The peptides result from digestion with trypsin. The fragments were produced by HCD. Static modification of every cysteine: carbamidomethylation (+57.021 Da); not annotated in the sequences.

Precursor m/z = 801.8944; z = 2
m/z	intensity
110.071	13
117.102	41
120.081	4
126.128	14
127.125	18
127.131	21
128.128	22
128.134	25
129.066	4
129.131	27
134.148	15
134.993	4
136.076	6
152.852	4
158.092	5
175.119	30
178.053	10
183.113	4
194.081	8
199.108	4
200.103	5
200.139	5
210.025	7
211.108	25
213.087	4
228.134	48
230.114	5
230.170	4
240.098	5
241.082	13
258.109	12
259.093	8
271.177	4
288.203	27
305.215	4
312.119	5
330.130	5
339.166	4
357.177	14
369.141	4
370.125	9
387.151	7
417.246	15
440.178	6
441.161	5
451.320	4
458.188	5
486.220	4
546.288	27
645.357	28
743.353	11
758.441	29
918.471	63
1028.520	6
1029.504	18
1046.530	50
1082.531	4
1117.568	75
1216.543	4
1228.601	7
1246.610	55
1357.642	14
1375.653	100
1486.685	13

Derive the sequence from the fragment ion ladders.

The neutral mass is 1601.774 Da for the 2+ precursor at m/z 801.8944.

The y series goes from the C-terminus, and its starting value is water plus a proton (19.018):
y1 175.119: +156.101 = R
y2 288.203: +113.084 = L/I
y3 417.246: +129.043 = E
y4 546.288: +129.042 = E
y5 645.357: +99.069 = V
y6 758.441: +113.084 = L/I
y7 918.471: +160.030 = C(+57.02)
y8 1046.530: +128.059 = Q
y9 1117.568: +71.038 = A
y10 1246.610: +129.042 = E
y11 1375.653: +129.043 = E
Whole peptide (MH+) minus the last y ion: 227.13 = perhaps A + R, or L/I + N, or Q + V (order unknown)

b series | from N-terminus | start H+ (1.007):
b2 228.134: +227.127 = perhaps A + R, or L/I + N, or Q + V (order unknown)
b3 357.177: +129.043 = E
b4 486.220: +129.043 = E

These singly charged ions give only part of the sequence: {227.127}EEAQCLVEELR. Leu and Ile weigh the same, so both are written L.

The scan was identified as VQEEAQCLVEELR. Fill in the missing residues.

227.127 = VQ (calculated 227.127)
Calculated mass 1601.772 Da; observed 1601.774 Da.

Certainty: very strong
Labelled peaks: y11 (1375.653) | y9 (1117.568) | y7 (918.471) | y10 (1246.610) | y8 (1046.530) | b2 (228.134) | y1 (175.119) | y6 (758.441) | y5 (645.357) | y4 (546.288) | y2 (288.203) | b2-17 (211.108) | y8-17 (1029.504) | y3 (417.246) | b3 (357.177) | y11-18 (1357.642) | int(EE-18) (241.082) | y12-17 (1486.685) | int(QE) (258.109) | y12-18(2+) (743.353) | int(EE) (259.093) | y10-18 (1228.601) | int(QEE) (387.151) | y8-18 (1028.520) | int(AQ) (200.103) | int(QEEA) (458.188) | y1-17 (158.092) | int(EEA) (330.130) | a2 (200.139) | int(QE-18) (240.098) | int(EEA-18) (312.119) | int(QE-28) (230.114) | b3-18 (339.166) | int(QEE-18) (369.141) | y2-17 (271.177) | b4 (486.220)